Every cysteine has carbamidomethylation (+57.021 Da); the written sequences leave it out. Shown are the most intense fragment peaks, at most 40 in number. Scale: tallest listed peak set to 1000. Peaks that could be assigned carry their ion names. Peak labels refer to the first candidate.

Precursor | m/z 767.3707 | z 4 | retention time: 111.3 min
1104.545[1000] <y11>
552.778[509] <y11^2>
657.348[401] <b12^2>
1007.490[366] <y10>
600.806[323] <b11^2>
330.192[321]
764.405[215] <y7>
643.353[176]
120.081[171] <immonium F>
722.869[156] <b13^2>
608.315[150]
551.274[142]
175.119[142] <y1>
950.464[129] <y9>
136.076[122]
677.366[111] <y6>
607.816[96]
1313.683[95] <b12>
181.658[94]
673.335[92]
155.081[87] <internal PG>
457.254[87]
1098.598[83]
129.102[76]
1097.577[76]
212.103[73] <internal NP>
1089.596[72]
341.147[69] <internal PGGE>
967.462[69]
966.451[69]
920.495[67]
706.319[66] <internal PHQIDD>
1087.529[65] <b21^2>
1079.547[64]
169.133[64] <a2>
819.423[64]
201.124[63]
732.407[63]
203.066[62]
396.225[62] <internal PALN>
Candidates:
1. VPALNPHQIDDLMMGCGLPGGESGFNIAR (0.90)
Modifications: only the fixed ones
Formula: C131H208N38O41S3
Precursor mass error: +0.5 ppm
Share of listed intensity explained: 66%
Backbone bonds with an ion: 10 of 28
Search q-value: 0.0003
Source protein: Probable beta-ketoacyl CoA thiolase FadA3 (fadA3, O53422)
Observed mass: 3065.454 Da
Order taken from the database: V1-D11, M14-L18, G24-A28

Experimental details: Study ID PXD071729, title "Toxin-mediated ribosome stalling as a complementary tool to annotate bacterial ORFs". Taxon: Mycobacterium tuberculosis H37Rv. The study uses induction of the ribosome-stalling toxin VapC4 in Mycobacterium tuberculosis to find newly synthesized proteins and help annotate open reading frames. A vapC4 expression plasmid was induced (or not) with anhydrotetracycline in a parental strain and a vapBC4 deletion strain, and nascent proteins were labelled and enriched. Peptides were produced with trypsin as the protease. Tandem mass spectra were obtained on Orbitrap Eclipse.